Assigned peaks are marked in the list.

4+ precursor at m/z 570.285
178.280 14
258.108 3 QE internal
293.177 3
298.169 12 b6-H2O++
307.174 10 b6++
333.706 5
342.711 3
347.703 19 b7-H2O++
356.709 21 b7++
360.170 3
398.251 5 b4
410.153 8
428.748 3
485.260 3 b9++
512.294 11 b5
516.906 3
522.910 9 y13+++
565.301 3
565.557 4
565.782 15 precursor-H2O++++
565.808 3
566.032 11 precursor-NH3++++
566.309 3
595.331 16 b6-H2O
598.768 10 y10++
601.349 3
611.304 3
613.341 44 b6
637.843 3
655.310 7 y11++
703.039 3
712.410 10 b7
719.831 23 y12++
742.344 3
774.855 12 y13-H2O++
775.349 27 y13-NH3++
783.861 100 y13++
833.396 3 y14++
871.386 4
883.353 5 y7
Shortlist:
1. RAGINTVQELANKTEEDMMK | 90%
Formula: C93H160N28O34S2
Monoisotopic mass: 2277.1093 Da
Cleavages seen: 8 of 19
Residues the ladder does not order: R1-I4, A11-K13, T14-K20

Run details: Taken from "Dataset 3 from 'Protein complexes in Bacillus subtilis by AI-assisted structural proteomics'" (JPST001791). The biological material was derived from Bacillus subtilis subsp. subtilis str. 168. enzyme=trypsin. Instrument used: Orbitrap Fusion Lumos.